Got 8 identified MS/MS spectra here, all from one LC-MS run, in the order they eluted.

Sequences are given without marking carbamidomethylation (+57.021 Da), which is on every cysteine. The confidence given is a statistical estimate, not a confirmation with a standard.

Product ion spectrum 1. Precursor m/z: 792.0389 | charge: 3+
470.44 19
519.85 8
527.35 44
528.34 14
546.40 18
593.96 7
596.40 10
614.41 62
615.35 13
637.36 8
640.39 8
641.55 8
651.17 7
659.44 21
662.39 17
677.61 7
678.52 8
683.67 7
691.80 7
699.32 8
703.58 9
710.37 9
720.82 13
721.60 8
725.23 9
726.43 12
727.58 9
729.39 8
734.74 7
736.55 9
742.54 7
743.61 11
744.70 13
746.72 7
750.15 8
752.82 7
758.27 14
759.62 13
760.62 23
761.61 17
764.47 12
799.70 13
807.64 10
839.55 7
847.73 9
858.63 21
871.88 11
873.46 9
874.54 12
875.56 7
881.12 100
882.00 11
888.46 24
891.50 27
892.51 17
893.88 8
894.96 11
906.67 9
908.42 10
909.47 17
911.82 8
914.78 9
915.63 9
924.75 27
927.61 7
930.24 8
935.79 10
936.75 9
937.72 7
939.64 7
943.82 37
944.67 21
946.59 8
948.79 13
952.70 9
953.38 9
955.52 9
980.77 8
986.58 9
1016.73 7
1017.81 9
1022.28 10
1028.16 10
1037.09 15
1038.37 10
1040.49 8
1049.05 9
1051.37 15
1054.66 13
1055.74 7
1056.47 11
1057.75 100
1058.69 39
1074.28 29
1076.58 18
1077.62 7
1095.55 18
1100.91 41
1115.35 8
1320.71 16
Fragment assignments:
470.44 → y4
527.35 → y5 +G
614.41 → y6 +S
891.50 → y8 +NY
1054.66 → y9 +Y
858.63 → y15^2+
546.40 → b5
659.44 → b6 +I
888.46 → b8 +TQ
1076.58 → b10 +GM
1320.71 → b12 +DE
881.12 → b15^2+ +YNY
924.75 → b16^2+ +S
1051.37 → b19^2+ +GPV
1100.91 → b20^2+ +V
874.54 → y8-17
927.61 → b9-18
943.82 → b17-18^2+
596.40 → b11^2+ or y6-18
615.35 → y6 isotope
875.56 → y8-17 isotope
892.51 → y8 isotope
1055.74 → y9 isotope
1077.62 → b10 isotope
Shortlist: {"M[Oxidation]VVAEITQGMDEYNYSGPVVR": "99%"}
Precursor mass error: -1.4 ppm; Organism: Mesomycoplasma hyopneumoniae; Precursor neutral mass: 2373.095 Da

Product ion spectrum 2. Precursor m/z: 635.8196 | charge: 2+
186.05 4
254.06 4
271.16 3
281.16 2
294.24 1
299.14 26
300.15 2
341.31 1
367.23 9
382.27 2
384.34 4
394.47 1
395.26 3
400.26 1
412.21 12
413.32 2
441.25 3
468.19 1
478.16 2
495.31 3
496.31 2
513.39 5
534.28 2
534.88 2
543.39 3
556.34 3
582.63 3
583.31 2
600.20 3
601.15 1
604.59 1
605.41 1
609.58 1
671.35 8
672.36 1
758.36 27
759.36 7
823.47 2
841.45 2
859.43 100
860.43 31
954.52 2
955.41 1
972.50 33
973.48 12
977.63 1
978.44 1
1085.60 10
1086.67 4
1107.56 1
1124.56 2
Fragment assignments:
294.24 → y2 +FK
441.25 → y3 +F
556.34 → y4 +D
671.35 → y5 +D
758.36 → y6 +S
859.43 → y7 +T
972.50 → y8 +I
1085.60 → y9 +L
543.39 → y9^2+
186.05 → b2 +AN
299.14 → b3 +L
412.21 → b4 +I
513.39 → b5 +T
1124.56 → b10
841.45 → y7-18
954.52 → y8-18
281.16 → b3-18
395.26 → b4-17
495.31 → b5-18
583.31 → b6-17
271.16 → a3
384.34 → a4
413.32 → b4 isotope
672.36 → y5 isotope
759.36 → y6 isotope
860.43 → y7 isotope
973.48 → y8 isotope
1086.67 → y9 isotope
Shortlist: {"ANLITSDDFFK": "99%"}
Precursor mass error: +0.4 ppm; Precursor neutral mass: 1269.625 Da

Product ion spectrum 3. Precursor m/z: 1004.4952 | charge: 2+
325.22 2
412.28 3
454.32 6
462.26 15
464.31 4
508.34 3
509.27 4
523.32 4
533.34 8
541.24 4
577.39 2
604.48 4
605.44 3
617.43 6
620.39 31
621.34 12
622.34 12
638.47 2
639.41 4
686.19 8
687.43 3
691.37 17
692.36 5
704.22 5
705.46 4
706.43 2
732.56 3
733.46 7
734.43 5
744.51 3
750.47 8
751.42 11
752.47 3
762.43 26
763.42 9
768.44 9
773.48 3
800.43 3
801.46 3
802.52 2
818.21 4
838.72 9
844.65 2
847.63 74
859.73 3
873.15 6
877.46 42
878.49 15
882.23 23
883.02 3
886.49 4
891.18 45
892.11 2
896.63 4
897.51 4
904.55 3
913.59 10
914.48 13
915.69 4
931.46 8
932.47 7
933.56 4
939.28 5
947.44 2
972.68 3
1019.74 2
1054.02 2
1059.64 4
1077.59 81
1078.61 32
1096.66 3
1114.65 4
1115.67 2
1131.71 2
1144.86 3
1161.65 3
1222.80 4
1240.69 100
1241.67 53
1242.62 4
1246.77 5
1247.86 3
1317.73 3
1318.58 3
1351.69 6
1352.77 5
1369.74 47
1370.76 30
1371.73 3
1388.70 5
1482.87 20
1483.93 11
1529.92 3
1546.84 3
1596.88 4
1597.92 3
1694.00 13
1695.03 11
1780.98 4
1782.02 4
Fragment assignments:
462.26 → y4
533.34 → y5 +A
620.39 → y6 +S
691.37 → y7 +A
762.43 → y8 +A
877.46 → y9 +D
1077.59 → y11 +SL
1240.69 → y12 +Y
1369.74 → y13 +E
1482.87 → y14 +L
1596.88 → y15 +N
1694.00 → y16 +P
847.63 → y16^2+
1780.98 → y17 +S
891.18 → y17^2+
412.28 → b4
639.41 → b6 +NL
768.44 → b7 +E
931.46 → b8 +Y
1131.71 → b10 +SL
1246.77 → b11 +D
1317.73 → b12 +A
1388.70 → b13 +A
1546.84 → b15 +SA
744.51 → y8-18
1059.64 → y11-18
1351.69 → y13-18
838.72 → y16-18^2+
882.23 → y17-18^2+
508.34 → b5-18
509.27 → b5-17
622.34 → b6-17
750.47 → b7-18
751.42 → b7-17
913.59 → b8-18
914.48 → b8-17
1114.65 → b10-17
692.36 → y7 isotope
752.47 → b7-17 isotope
763.42 → y8 isotope
878.49 → y9 isotope
1078.61 → y11 isotope
1115.67 → b10-17 isotope
1241.67 → y12 isotope
1247.86 → b11 isotope
1352.77 → y13-18 isotope
1370.76 → y13 isotope
1483.93 → y14 isotope
1597.92 → y15 isotope
1695.03 → y16 isotope
1782.02 → y17 isotope
Shortlist: {"LNSPNLEYSLDAASASLDK": "99%"}
Precursor mass error: -1.9 ppm; Organism: Mesomycoplasma hyopneumoniae; Precursor neutral mass: 2006.976 Da

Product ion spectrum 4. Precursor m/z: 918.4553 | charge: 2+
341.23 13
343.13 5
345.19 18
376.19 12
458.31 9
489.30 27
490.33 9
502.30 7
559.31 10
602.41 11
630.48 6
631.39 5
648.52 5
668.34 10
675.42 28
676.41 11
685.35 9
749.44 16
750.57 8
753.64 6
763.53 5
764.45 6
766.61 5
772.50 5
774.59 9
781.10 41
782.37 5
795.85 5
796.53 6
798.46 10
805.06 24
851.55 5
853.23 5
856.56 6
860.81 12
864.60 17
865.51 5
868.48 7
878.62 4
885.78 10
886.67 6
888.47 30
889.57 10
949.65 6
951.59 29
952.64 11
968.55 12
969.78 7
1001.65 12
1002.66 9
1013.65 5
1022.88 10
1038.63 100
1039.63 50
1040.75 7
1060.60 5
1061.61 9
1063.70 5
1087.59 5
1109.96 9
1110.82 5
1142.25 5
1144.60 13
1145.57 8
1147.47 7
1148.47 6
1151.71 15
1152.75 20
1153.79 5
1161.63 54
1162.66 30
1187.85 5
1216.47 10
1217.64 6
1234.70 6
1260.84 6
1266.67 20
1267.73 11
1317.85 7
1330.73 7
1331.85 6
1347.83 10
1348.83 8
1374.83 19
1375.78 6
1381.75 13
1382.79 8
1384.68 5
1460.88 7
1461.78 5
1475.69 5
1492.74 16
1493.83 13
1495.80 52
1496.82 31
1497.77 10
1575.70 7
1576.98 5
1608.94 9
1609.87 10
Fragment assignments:
376.19 → y3 +DNK
489.30 → y4 +L
602.41 → y5 +I
749.44 → y6 +F
864.60 → y7 +D
951.59 → y8 +S
1038.63 → y9 +S
1151.71 → y10 +I
1266.67 → y11 +D
1381.75 → y12 +D
1495.80 → y13 +N
1608.94 → y14 +I
805.06 → y14^2+
341.23 → b3 +NLI
685.35 → b6 +NDD
798.46 → b7 +I
1087.59 → b10 +SSD
1234.70 → b11 +F
1347.83 → b12 +I
1460.88 → b13 +L
1575.70 → b14 +D
668.34 → b6-17
868.48 → b8-17
1330.73 → b12-17
490.33 → y4 isotope
750.57 → y6 isotope
865.51 → y7 isotope
952.64 → y8 isotope
1039.63 → y9 isotope
1267.73 → y11 isotope
1331.85 → b12-17 isotope
1348.83 → b12 isotope
1382.79 → y12 isotope
1461.78 → b13 isotope
1496.82 → y13 isotope
1609.87 → y14 isotope
Shortlist: {"NLINDDISSDFILDNK": "99%"}
Precursor mass error: +0.6 ppm; Organism: Mesomycoplasma hyopneumoniae; Precursor neutral mass: 1834.896 Da

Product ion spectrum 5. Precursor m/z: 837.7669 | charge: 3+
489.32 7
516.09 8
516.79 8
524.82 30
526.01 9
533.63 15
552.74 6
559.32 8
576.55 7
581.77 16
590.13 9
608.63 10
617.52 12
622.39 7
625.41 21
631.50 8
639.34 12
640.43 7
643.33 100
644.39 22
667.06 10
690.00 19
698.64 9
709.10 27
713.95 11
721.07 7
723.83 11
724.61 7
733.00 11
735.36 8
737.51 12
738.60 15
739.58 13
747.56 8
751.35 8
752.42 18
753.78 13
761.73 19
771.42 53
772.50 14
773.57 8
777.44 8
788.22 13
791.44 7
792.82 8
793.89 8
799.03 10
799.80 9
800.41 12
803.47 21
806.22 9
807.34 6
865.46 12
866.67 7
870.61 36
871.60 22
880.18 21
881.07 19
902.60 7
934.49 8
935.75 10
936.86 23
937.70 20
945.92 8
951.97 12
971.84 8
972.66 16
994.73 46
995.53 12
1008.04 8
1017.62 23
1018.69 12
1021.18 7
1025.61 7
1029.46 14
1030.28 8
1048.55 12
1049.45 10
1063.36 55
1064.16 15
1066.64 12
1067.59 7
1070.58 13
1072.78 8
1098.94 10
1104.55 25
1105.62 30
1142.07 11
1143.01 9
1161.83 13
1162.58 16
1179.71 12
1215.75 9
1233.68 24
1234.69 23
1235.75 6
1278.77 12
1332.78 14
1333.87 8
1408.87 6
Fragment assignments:
489.32 → y5
643.33 → y7 +PG
771.42 → y8 +K
870.61 → y9 +V
1017.62 → y10 +F
1233.68 → y12 +ES
617.52 → y12^2+
1332.78 → y13 +V
667.06 → y13^2+
994.73 → y19^2+
1063.36 → y20^2+ +H
1142.07 → y22^2+ +SA
639.34 → b6
752.42 → b7 +I
865.46 → b8 +L
1278.77 → b12
735.36 → b7-17
1048.55 → b10-18
1162.58 → b11-17
1104.55 → y11 or b21^2+
644.39 → y7 isotope
772.50 → y8 isotope
871.60 → y9 isotope
1018.69 → y10 isotope
1234.69 → y12 isotope
1333.87 → y13 isotope
Shortlist: {"NNSAHDILNSLVESFVKPGPSASK": "99%"}
Precursor mass error: +0.9 ppm; Organism: Mesomycoplasma hyopneumoniae; Precursor neutral mass: 2510.279 Da

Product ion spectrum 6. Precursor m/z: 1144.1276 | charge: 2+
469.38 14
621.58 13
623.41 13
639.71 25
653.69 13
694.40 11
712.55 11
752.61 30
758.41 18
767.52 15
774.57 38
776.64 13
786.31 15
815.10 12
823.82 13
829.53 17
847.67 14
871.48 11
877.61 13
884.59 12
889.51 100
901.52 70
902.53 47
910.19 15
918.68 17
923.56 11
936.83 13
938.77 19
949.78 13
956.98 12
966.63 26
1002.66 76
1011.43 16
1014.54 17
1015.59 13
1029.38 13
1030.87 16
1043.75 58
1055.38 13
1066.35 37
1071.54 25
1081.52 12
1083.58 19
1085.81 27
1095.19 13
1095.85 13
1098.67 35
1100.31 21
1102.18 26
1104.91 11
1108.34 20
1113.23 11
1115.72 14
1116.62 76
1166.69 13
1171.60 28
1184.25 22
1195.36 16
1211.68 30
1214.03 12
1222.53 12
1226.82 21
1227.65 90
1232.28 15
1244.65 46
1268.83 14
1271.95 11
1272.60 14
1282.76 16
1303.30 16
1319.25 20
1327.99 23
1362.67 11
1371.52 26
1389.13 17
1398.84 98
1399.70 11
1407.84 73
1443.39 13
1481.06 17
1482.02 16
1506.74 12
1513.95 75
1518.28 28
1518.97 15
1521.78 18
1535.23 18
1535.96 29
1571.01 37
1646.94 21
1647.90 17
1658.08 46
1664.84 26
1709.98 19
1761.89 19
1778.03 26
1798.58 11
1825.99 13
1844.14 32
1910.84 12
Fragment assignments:
774.57 → y7
889.51 → y8 +D
1002.66 → y9 +L
1116.62 → y10 +N
1244.65 → y11 +Q
1407.84 → y12 +Y
1535.96 → y13 +Q
1664.84 → y14 +E
1778.03 → y15 +L
752.61 → b7
1043.75 → b9 +QY
1398.84 → b12 +QNL
1513.95 → b13 +D
1571.01 → b14 +G
1658.08 → b15 +S
1844.14 → b16 +W
1646.94 → y14-18
1268.83 → b11-17
1825.99 → b16-18
1399.70 → b12 isotope
Shortlist: {"LVAILLEQYQNLDGSWTVPK": "90%"}
Precursor mass error: +6.4 ppm; Organism: Mesomycoplasma hyopneumoniae; Precursor neutral mass: 2286.241 Da

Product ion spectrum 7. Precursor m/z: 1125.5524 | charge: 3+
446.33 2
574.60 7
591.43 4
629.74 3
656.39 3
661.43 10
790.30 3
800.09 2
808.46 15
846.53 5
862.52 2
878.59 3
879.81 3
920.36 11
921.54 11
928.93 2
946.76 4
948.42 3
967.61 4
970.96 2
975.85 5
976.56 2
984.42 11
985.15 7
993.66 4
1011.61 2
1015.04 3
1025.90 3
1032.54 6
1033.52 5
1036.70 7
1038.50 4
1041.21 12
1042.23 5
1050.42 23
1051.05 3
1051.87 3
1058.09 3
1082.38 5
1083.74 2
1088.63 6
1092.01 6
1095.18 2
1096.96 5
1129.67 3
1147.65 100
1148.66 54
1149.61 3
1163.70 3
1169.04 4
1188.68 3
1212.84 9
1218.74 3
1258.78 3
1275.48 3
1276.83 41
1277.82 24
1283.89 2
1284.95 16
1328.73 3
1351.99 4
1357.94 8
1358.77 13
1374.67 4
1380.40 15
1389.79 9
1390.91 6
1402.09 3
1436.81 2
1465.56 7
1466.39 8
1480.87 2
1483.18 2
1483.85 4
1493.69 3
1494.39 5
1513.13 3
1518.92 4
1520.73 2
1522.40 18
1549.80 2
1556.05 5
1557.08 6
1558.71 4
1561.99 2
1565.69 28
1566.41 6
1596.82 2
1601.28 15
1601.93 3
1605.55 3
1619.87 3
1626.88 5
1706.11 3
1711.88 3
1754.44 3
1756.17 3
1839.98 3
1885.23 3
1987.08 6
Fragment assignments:
446.33 → y4
661.43 → y6 +SQ
808.46 → y7 +F
921.54 → y8 +I
1147.65 → y10 +PE
1276.83 → y11 +E
1389.79 → y12 +I
1518.92 → y13 +E
1619.87 → y14 +T
1212.84 → y21^2+
1380.40 → y24^2+ +GYD
1436.81 → y25^2+ +L
1038.50 → b9
1626.88 → b14
878.59 → b15^2+ +E
993.66 → b17^2+ +TE
1565.69 → b27^2+
1129.67 → y10-18
1258.78 → y11-18
656.39 → b6-17
984.42 → b17-18^2+
1041.21 → b18-18^2+
1050.42 → b18^2+ or y9
1148.66 → y10 isotope
1277.82 → y11 isotope
1390.91 → y12 isotope
Shortlist: {"FLQNLGYDSPFSKEETEIEPEIFSQLSAR": "99%"}
Precursor mass error: -0.0 ppm; Organism: Mesomycoplasma hyopneumoniae; Precursor neutral mass: 3373.635 Da

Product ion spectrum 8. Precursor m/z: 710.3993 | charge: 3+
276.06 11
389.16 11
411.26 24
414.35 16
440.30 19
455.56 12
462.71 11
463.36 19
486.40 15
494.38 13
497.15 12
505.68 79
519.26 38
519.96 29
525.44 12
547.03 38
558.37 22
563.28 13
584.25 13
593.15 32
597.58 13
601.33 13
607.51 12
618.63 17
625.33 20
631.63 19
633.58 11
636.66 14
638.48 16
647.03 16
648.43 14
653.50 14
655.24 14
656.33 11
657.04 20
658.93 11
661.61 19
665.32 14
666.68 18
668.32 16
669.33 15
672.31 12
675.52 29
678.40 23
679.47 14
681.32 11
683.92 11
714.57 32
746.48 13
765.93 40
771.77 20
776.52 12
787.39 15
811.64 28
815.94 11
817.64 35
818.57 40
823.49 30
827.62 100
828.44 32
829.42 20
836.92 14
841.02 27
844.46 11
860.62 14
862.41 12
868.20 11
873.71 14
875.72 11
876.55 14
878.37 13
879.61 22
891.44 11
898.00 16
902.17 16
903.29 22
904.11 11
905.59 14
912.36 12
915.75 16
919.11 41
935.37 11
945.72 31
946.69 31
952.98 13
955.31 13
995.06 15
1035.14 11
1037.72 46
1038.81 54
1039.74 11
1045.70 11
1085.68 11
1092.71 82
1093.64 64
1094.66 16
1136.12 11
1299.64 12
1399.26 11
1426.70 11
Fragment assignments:
494.38 → y4
607.51 → y5 +L
817.64 → y7 +IP
945.72 → y8 +Q
1092.71 → y9 +F
547.03 → y9^2+
903.29 → y15^2+
827.62 → b7
1037.72 → b9 +PI
519.26 → b9^2+
593.15 → b10^2+ +F
657.04 → b11^2+ +Q
818.57 → b14^2+ +IPL
828.44 → b7 isotope
1093.64 → y9 isotope
Shortlist: {"NPLFLQNPIFQIPLAEFK": "90%"}
Precursor mass error: +1.9 ppm; Organism: Mesomycoplasma hyopneumoniae; Precursor neutral mass: 2128.176 Da

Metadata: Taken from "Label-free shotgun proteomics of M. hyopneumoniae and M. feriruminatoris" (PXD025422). Species listed for the study: Mesomycoplasma hyopneumoniae 232 and Mycoplasma feriruminatoris. Conditions of this sample: strain: 232; material: cells; medium: Hayflick medium without glucose with 0.5% sodium pyruvate; time: 48 h growth. Protease used: trypsin. Setup: LTQ Orbitrap Velos, CID. Fragment masses are of low resolution, good to about 0.5 m/z.